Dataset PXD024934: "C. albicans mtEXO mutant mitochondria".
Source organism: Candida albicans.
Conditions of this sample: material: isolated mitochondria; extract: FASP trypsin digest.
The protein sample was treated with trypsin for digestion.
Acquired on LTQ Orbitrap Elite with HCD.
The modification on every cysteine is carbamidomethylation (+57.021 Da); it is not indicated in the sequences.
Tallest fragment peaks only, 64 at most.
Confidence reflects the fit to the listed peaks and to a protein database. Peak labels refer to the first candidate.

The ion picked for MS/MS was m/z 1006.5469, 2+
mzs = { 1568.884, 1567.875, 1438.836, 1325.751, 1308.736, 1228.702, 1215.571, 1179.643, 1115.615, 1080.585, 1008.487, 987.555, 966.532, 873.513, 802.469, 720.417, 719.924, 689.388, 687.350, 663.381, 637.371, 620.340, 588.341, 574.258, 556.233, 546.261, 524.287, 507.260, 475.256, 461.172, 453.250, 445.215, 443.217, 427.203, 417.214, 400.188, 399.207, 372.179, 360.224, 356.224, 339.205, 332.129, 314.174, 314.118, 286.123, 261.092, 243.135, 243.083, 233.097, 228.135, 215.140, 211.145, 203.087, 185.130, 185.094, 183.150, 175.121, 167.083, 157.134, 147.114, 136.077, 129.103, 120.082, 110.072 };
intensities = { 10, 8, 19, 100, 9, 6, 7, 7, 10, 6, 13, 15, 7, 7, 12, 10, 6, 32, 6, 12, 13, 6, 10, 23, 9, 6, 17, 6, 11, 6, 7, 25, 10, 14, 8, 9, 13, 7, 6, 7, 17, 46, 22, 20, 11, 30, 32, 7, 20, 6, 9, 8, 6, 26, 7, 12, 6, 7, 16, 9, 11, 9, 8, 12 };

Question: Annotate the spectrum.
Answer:
147.11,y1 +K
360.22,y3 +NV
475.26,y4 +D
588.34,y5 +L
689.39,y6 +T
802.47,y7 +I
873.51,y8 +A
987.56,y9 +N
1115.62,y10 +Q
1228.70,y11 +L
1325.75,y12 +P
663.38,y12++
1438.84,y13 +L
719.92,y13++
1567.88,y14 +E
261.09,b2 +EM
332.13,b3 +A
445.22,b4 +L
574.26,b5 +E
687.35,b6 +L
129.10,y1-H2O
1308.74,y12-NH3
243.08,b2-H2O
314.12,b3-H2O
427.20,b4-H2O
233.10,a2
546.26,a5
157.13,internal AL-CO
183.15,internal LP-CO
185.13,internal AL
203.09,internal MA
211.15,internal LP
215.14,internal IT
243.14,internal LE
314.17,internal ALE
339.21,internal PLQ
453.25,internal PLQN
524.29,internal PLQNA
637.37,internal PLQNAI
1568.88,y14 isotope

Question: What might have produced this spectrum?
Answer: EMALELPLQNAITLDNVK
Estimated probability: 0.99

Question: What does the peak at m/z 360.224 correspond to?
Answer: The peak at m/z 360.224 is assigned to y3, which represents the last 3 residues (NVK), charge 1+.

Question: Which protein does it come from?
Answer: Slp2p (SLP2, A0A1D8PIA6), residues 144 to 161.

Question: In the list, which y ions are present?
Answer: y1, y3, y4, y5, y6, y7, y8, y9, y10, y11, y12, y13 and y14.